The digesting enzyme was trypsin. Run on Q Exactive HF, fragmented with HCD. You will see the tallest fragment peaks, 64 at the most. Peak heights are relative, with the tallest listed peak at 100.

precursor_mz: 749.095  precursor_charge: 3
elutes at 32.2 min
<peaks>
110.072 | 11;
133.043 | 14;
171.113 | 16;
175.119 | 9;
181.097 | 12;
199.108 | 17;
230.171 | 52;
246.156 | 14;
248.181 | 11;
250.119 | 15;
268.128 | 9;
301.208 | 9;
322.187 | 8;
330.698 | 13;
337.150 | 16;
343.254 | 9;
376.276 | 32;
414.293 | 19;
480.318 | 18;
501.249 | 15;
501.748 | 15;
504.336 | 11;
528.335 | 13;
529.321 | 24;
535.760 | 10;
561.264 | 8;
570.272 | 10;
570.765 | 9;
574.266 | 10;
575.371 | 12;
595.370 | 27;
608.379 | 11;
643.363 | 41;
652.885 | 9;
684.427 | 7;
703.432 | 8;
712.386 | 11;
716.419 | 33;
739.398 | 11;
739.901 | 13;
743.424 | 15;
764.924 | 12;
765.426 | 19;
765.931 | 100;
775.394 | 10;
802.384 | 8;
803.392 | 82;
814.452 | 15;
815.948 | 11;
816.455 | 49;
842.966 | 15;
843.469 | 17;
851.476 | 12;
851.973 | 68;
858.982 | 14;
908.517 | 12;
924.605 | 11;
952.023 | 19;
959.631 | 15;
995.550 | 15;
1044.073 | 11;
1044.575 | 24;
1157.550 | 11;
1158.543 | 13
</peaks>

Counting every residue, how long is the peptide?
15 residues long.

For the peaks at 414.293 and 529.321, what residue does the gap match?
The gap amounts to 115.028; the matching residue is aspartate (D) at residue mass 115.027.

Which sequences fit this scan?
{"[TMT6plex]-LADLGDSEGQAPEK[TMT6plex]K[TMT6plex]": "99%"}

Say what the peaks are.
376.276 is y1 | 959.631 is y4 | 480.318 is y4²⁺ | 608.379 is y7²⁺ | 716.419 is y9²⁺ | 858.982 is y12²⁺ | 952.023 is y14²⁺ | 343.254 is b1 | 414.293 is b2 | 529.321 is b3 | 814.452 is b6 | 764.924 is y10-H2O²⁺ | 765.426 is y10-NH3²⁺ | 743.424 is precursor-NH3³⁺ | 230.171 is intact tag

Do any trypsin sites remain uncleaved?
The number of missed sites is 1: after K14.

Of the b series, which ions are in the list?
b1, b2, b3 and b6.